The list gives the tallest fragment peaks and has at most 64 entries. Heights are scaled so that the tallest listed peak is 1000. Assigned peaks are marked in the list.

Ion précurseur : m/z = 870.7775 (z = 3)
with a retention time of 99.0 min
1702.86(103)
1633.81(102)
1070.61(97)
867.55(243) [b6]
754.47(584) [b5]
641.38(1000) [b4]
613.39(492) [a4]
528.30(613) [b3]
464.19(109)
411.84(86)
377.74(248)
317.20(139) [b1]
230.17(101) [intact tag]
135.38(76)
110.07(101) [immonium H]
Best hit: [+229.1629]-SPNIILSDANMEEAVEQSHIAL
Chance of being right: 0.60

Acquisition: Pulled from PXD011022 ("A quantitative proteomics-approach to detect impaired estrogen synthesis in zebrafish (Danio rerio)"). This one is from Danio rerio. Conditions of this sample: material: liver; time: 21 days exposure. The digestion used trypsin. Instrument for these spectra: Q Exactive.